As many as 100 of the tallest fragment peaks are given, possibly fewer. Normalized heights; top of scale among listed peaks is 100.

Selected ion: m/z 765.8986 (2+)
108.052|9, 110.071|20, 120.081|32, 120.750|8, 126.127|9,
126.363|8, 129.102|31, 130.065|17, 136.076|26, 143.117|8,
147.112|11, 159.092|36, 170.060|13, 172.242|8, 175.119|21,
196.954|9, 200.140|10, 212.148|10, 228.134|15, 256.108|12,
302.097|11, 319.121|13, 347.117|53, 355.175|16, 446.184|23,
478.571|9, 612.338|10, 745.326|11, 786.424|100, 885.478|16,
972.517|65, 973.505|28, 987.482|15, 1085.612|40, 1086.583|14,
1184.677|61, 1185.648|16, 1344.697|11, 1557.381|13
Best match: WC(cam)VISVPTVGWAR (99%)
Modified residues: carbamidomethylation on C2
Error: +0.9 ppm
Explained intensity: 51%
Cleavages seen: 6 of 12
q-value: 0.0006
Protein's organism: Pseudoramibacter alactolyticus
Order not shown by the fragments: S5-V6, P7-A12
Marked peaks: 175.119 is y1; 786.424 is y7; 972.517 is y9; 1085.612 is y10; 1184.677 is y11; 1344.697 is y12; 347.117 is b2; 446.184 is b3; 319.121 is a2; 159.092 is imm. W

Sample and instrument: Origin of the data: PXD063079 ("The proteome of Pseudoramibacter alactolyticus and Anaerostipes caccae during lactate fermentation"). The study covers Anaerostipes caccae and Pseudoramibacter alactolyticus. The proteins underwent trypsin digestion. Fragmentation by HCD; spectra measured on Q Exactive.